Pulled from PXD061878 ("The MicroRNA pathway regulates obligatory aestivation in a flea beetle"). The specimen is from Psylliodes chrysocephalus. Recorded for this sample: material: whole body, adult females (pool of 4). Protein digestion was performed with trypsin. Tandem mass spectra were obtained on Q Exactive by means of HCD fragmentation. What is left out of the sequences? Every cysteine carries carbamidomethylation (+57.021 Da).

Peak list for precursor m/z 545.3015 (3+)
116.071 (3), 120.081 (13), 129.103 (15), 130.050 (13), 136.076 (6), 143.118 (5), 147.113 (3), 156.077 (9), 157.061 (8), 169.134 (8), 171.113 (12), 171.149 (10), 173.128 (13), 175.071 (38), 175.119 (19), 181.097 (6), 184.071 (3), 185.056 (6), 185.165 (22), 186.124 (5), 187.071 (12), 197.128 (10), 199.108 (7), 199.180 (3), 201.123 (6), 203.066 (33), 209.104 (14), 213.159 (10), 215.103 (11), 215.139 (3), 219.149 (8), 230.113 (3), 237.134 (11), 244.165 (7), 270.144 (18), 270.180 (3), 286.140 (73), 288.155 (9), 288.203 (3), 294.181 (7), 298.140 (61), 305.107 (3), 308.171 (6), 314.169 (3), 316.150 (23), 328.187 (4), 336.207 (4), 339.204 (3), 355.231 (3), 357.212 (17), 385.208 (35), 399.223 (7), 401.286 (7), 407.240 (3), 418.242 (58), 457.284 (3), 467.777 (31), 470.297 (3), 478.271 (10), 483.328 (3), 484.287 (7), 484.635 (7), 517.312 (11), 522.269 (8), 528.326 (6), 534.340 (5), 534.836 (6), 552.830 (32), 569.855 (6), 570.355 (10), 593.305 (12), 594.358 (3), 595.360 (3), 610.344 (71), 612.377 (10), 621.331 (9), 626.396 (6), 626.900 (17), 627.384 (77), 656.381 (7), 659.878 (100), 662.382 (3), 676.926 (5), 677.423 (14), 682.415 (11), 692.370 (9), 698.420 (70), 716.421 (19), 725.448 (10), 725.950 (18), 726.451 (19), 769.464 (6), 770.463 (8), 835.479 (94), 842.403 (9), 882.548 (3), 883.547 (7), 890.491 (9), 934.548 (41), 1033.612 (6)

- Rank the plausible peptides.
  DSIVDAVVHAPELIR
Match confidence: 0.99

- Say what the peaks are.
  175.119 y1 +R
288.203 y2 +I
401.286 y3 +L
627.384 y5 +PE
698.420 y6 +A
835.479 y7 +H
418.242 y7(2+)
934.548 y8 +V
467.777 y8(2+)
1033.612 y9 +V
517.312 y9(2+)
552.830 y10(2+) +A
610.344 y11(2+) +D
659.878 y12(2+) +V
716.421 y13(2+) +I
203.066 b2 +DS
316.150 b3 +I
185.056 b2-H2O
298.140 b3-H2O
175.071 a2
288.155 a3
143.118 int AV-CO
171.113 int AV
173.128 int SI-CO
185.165 int IV-CO
187.071 int DA
201.123 int SI
209.104 int HA
213.159 int IV
215.103 int VD
237.134 int VH
270.180 int AVV
286.140 int VDA
308.171 int VHA
328.187 int IVD
385.208 int VDAV
399.223 int IVDA
407.240 int AVVH

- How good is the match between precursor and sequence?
  The error is -0.5 ppm relative to the theoretical m/z of 545.3018.

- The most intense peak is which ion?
  m/z 659.878 is due to y12(2+), that is, the last 12 residues (VDAVVHAPELIR), charge 2+.